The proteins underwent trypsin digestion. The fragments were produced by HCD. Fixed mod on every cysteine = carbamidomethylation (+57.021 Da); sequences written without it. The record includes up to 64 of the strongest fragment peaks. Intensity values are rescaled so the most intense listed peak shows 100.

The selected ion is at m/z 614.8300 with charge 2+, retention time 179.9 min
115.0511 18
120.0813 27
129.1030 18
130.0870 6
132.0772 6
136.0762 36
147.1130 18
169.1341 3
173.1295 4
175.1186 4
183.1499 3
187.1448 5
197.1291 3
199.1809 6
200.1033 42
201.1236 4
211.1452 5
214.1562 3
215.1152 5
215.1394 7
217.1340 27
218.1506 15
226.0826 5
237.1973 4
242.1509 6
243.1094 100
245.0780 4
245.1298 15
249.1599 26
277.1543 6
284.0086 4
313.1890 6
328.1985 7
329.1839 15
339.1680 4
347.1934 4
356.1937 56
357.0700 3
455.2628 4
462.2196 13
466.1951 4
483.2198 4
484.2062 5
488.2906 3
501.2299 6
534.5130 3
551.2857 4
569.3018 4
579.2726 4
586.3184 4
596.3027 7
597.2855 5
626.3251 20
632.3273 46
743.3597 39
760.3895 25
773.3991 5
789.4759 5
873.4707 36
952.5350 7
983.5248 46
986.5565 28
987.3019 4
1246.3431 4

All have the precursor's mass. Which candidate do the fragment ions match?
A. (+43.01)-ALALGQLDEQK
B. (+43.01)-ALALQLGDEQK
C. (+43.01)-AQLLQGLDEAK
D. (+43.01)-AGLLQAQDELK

C, (+43.01)-AQLLQGLDEAK. Looking at matched b and y ions, we get 4 for A, 2 for B, 11 for C and 3 for D.

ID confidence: very strong
What each peak is:
y1+: 147.1130
y2+: 218.1506
y3+: 347.1934
y4+: 462.2196
y6+: 632.3273
y7+: 760.3895
y8+: 873.4707
y9+: 986.5565
b1+: 115.0511
b2+: 243.1094
b3+: 356.1937
y1-H2O+: 129.1030
y1-NH3+: 130.0870
y2-NH3+: 201.1236
y3-H2O+: 329.1839
y7-NH3+: 743.3597
b2-NH3+: 226.0826
b3-NH3+: 339.1680
a2+: 215.1152
a3+: 328.1985
internal-QL-CO: 214.1562
internal-QL: 242.1509
internal-DE: 245.0780